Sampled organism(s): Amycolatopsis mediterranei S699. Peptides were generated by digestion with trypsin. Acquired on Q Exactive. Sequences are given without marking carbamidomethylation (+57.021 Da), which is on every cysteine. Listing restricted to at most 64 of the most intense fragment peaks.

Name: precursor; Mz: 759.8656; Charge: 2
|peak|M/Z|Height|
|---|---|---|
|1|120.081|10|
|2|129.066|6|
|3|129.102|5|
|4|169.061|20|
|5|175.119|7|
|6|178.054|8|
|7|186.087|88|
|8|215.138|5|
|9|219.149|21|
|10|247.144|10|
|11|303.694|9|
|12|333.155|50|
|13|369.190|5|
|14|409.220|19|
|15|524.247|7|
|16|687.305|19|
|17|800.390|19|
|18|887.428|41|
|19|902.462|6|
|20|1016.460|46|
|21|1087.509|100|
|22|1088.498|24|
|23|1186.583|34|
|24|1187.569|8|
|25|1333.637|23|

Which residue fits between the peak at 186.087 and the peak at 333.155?
The distance between the peaks is 147.068, which fits the residue mass of phenylalanine (F), 147.068.

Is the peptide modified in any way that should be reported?
Nope.

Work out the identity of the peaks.
120.081 is F immonium | 169.061 is b2-NH3+ | 175.119 is y1+ | 186.087 is b2+ | 219.149 is internal FV-CO | 247.144 is internal FV | 333.155 is b3+ | 409.220 is y3+ | 524.247 is y4+ | 687.305 is y5+ | 800.390 is y6+ | 887.428 is y7+ | 1016.460 is y8+ | 1087.509 is y9+ | 1186.583 is y10+ | 1333.637 is y11+

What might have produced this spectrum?
GQFVAESIYDFSR (almost certain)